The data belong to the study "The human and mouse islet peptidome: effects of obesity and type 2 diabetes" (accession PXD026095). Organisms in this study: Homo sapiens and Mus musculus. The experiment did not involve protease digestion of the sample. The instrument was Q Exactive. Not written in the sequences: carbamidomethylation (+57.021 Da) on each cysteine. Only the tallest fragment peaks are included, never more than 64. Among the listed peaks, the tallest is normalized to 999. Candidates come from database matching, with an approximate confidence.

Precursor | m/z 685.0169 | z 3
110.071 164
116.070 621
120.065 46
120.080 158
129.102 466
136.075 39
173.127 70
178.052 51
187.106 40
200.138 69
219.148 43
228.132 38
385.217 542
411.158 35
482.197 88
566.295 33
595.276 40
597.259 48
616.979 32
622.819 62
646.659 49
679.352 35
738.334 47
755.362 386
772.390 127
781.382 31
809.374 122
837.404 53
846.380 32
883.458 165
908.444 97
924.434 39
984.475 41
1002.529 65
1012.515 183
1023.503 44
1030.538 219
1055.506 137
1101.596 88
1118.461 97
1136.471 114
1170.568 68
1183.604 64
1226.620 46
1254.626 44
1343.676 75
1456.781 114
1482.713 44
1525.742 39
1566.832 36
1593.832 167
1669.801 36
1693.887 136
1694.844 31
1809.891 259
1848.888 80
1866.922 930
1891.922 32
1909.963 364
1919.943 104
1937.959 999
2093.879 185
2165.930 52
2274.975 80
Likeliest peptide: RLDPSDAKFVDVIHTDGAP - high
Molecular formula: C90H141N25O30; Monoisotopic mass: 2052.0276 Da; Precursor error: +0.6 ppm; Backbone bonds with an ion: 12 of 18; Protein match: Pancreatic triacylglycerol lipase (PNLIP, P16233); Protein positions: 207-225; Neutral mass: 2052.029 Da; Order not fixed by the main ion series: R1-D3, P4-A7, T15-D16
Ions assigned: 110.071 Imm-H; 116.070 y(1); 120.080 Imm-F; 187.106 y(2); 200.138 internal-AK; 385.217 b(3); 411.158 internal-HTDG; 597.259 y(6); 622.819 b(11)(2+); 738.334 b(7)-NH3; 755.362 b(7); 883.458 b(8); 924.434 y(9); 1002.529 a(9); 1012.515 b(9)-H2O; 1023.503 y(10); 1030.538 b(9); 1170.568 y(11); 1226.620 b(11)-H2O; 1343.676 b(12); 1456.781 b(13); 1593.832 b(14); 1809.891 b(16); 1848.888 b(17)-H2O; 1866.922 b(17); 1909.963 a(18); 1919.943 b(18)-H2O; 1937.959 b(18)